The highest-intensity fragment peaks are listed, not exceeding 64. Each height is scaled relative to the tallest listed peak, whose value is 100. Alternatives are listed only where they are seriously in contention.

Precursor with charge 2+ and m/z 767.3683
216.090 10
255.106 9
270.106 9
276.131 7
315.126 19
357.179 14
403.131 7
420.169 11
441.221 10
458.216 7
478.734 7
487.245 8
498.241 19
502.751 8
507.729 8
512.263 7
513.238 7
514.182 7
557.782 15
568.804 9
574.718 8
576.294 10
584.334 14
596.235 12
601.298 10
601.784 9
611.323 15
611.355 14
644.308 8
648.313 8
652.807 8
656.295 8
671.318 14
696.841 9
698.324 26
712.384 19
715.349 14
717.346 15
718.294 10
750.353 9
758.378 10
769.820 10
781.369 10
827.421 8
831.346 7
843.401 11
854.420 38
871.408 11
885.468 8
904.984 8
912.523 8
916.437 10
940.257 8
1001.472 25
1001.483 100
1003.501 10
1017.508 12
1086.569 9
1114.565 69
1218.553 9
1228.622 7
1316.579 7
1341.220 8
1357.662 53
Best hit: GVFHGIENFINEAS [99%]
Molecular formula: C69H100N18O22
Calculated mass: 1532.7260 Da
Matched intensity: 42%
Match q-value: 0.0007
Source protein: Glutamate dehydrogenase 1, mitochondrial (Glud1, P26443)
Taxon: Mus musculus
Neutral mass: 1532.722 Da
Cleavage: one end was not made by the enzyme
Residues whose order the peaks leave open: G1-H4, E7-N8, A13-S14
Marked peaks:
420.169 → y(4)
441.221 → b(4)
498.241 → b(5)
611.323 → b(6)
854.420 → b(8)
1001.483 → b(9)
1114.565 → b(10)
557.782 → b(10)++
1228.622 → b(11)
1357.662 → b(12)
1086.569 → a(10)
758.378 → precursor-H2O++
315.126 → int. NEA

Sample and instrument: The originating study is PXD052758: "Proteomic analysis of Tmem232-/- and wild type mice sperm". Sample source (organism): Mus musculus. The sample: material: sperm from caudal epididymis; time: 8 weeks old; multiplexed genotypes: Tmem232 knockout and wild type. The protease used was trypsin. Instrument of acquisition: timsTOF Pro. Processing: isotope clusters collapsed and converted to charge 1; other peaks left as measured.